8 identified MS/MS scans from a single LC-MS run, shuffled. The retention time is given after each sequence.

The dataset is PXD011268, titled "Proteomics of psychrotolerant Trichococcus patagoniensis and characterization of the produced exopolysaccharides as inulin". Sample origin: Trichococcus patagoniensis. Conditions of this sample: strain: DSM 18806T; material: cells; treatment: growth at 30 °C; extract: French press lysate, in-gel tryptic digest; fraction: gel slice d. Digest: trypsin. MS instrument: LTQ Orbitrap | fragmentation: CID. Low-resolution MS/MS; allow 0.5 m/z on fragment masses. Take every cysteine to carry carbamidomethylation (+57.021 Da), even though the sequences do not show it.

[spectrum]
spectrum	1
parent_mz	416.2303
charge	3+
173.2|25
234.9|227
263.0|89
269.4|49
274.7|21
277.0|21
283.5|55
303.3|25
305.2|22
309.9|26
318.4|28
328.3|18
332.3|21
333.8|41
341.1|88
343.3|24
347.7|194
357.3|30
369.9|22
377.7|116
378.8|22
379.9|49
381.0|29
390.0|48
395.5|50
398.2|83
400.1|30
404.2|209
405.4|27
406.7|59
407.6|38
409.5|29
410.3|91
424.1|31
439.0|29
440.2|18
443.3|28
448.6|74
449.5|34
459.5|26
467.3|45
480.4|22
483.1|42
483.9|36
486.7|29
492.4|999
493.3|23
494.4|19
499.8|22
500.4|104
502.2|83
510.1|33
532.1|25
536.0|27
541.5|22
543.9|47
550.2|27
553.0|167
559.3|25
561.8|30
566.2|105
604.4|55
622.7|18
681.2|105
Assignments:
390.0  y3+ +DQK
553.0  y4+ +Y
681.2  y5+ +Q
341.1  y5++
566.2  b6+
347.7  b7++ +Q
410.3  p-H2O+++
Best candidate: VKAAPVQYDQK
Confidence in the match: 95%
Competing matches: -
Recorded at 11.7 min

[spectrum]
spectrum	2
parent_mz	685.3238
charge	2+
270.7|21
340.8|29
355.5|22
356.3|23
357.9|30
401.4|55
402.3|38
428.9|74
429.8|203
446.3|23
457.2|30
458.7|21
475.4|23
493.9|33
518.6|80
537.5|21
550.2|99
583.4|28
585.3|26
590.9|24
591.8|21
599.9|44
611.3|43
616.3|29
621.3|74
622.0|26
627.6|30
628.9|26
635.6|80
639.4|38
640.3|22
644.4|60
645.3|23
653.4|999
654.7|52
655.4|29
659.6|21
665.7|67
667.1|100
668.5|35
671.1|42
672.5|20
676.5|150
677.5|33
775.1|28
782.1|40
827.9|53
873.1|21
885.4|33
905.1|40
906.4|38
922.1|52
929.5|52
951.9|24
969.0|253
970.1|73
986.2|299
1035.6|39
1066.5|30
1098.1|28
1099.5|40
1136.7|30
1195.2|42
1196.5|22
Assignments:
635.6  y5+
782.1  y6+ +M(+15.99)
986.2  y8+ +GM(+15.99)
1099.5  y9+ +L
550.2  y9++
1066.5  b10+
676.5  p-H2O++
Best candidate: GNVLGM(+15.99)M(+15.99)PHPER
Confidence in the match: 99%
Competing matches: -
Recorded at 15.0 min

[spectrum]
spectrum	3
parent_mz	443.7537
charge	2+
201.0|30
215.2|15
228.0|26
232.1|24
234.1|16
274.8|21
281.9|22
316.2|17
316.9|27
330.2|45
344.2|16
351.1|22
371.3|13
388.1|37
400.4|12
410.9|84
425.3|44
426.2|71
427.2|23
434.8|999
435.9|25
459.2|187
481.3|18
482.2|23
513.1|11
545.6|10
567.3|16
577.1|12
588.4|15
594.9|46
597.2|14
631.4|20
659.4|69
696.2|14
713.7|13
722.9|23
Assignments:
388.1  y3+ +LQK
459.2  y4+ +A
659.4  y6+ +AE
330.2  y6++
228.0  b2+ +QV
281.9  b3-NH3+
410.9  b4-NH3+
482.2  b5-NH3+
434.8  p-H2O++
Best candidate: QVAEALQK
Confidence in the match: 99%
Competing matches: -
Recorded at 12.1 min

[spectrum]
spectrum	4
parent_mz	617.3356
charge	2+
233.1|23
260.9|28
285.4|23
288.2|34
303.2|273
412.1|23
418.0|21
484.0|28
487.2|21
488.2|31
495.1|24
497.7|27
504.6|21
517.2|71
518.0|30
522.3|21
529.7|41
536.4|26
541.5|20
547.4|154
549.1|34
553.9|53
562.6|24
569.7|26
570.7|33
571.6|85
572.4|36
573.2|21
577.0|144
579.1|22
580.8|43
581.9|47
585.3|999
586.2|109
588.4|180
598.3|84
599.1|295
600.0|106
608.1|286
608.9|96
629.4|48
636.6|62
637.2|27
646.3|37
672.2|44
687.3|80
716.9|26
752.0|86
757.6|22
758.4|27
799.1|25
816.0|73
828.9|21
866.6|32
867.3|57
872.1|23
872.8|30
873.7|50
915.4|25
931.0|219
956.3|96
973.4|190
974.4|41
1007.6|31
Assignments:
303.2  y2+ +KR
517.2  y4+ +VD
588.4  y5+ +A
687.3  y6+ +V
758.4  y7+ +A
973.4  y9+ +TN
547.4  b5+
646.3  b6+ +V
629.4  b6-NH3+
233.1  a2+
608.1  p-H2O++
974.4  y9+ iso1
Best candidate: M(+15.99)ITNAVAVDKR
Confidence in the match: 99%
Competing matches: -
Recorded at 13.7 min

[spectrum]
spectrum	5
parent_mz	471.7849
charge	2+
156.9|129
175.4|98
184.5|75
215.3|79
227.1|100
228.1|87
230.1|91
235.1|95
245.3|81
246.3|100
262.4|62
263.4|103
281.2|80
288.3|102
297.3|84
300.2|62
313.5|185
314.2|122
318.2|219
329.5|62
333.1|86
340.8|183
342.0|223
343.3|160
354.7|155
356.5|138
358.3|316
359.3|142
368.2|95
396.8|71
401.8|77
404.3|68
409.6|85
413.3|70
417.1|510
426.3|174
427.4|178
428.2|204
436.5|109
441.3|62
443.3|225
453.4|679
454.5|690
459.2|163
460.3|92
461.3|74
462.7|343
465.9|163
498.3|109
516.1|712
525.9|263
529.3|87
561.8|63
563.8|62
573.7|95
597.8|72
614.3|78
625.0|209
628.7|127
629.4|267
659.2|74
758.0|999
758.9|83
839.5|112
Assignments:
318.2  y3+ +NGK
417.1  y4+ +V
516.1  y5+ +V
629.4  y6+ +L
758.0  y7+ +E
314.2  b3+ +LAE
300.2  y3-H2O+
156.9  a2+
462.7  p-H2O++
758.9  y7+ iso1
Best candidate: LAELVVNGK
Confidence in the match: 99%
Competing matches: -
Recorded at 22.0 min

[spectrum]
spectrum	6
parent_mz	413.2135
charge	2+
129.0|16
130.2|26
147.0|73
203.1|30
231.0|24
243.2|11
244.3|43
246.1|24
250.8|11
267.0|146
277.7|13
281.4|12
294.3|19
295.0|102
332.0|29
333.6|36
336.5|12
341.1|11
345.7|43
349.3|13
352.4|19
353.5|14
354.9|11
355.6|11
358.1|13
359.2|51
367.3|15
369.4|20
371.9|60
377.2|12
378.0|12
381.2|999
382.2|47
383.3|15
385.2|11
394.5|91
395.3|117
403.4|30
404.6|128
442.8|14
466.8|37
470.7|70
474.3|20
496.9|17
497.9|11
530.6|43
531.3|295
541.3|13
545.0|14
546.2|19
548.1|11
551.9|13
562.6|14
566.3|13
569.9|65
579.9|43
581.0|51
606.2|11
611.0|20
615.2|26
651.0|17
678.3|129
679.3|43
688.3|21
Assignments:
147.0  y1+ +K
246.1  y2+ +V
359.2  y3+ +I
474.3  y4+ +D
531.3  y5+ +G
678.3  y6+ +F
295.0  b2+ +M(+15.99)F
679.3  b6+
267.0  a2+
Best candidate: M(+15.99)FGDIVK
Confidence in the match: 99%
Competing matches: -
Recorded at 23.8 min

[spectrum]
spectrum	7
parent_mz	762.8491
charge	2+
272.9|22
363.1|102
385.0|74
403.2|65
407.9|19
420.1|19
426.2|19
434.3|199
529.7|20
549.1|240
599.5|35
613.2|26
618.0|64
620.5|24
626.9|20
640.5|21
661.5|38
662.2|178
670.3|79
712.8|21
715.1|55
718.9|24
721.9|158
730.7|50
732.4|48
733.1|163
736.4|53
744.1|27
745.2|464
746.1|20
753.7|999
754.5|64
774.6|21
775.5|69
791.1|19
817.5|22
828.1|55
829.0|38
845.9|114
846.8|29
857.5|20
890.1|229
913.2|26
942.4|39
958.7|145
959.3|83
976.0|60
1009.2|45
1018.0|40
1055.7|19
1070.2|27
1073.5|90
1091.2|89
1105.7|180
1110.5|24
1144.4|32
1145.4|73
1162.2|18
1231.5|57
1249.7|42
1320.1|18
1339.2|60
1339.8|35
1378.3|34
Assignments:
363.1  y3+ +SEK
434.3  y4+ +A
549.1  y5+ +D
662.2  y6+ +L
890.1  y8+ +DL
1105.7  y10+ +SQ
670.3  y12++ +SM(+15.99)
272.9  b3+ +QGS
420.1  b4+ +M(+15.99)
1091.2  b10+
403.2  b4-NH3+
733.1  b7-NH3+
959.3  b9-NH3+
1073.5  b10-H2O+
1144.4  b11-H2O+
1145.4  b11-NH3+
1231.5  b12-H2O+
753.7  p-H2O++
Best candidate: QGSM(+15.99)SQDLLDASEK
Confidence in the match: 99%
Competing matches: -
Recorded at 20.7 min

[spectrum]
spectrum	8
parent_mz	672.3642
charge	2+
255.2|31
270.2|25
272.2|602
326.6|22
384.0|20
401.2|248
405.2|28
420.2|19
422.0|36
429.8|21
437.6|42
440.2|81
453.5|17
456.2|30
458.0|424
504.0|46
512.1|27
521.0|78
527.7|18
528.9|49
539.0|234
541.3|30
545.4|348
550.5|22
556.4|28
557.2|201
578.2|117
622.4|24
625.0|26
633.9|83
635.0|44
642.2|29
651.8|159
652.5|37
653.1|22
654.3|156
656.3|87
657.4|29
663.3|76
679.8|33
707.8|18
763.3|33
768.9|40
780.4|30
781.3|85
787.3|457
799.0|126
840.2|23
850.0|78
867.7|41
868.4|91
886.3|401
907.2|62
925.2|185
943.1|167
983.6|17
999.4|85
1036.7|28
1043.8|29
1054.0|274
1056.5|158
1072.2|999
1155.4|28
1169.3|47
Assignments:
272.2  y2+ +PR
401.2  y3+ +E
545.4  y5+ +SG
787.3  y7+ +LE
886.3  y8+ +V
999.4  y9+ +L
1056.5  y10+ +G
528.9  y10++
1155.4  y11+ +V
578.2  y11++
557.2  b6+
943.1  b10+
1072.2  b11+ +E
1169.3  b12+ +P
384.0  y3-NH3+
270.2  b3-H2O+
440.2  b5-H2O+
539.0  b6-H2O+
781.3  b8-H2O+
925.2  b10-H2O+
458.0  y4+ or b5+
868.4  b9-H2O+ or y8-H2O+
663.3  p-H2O++
Best candidate: TSVGLVLESGEPR
Confidence in the match: 99%
Competing matches: -
Recorded at 29.4 min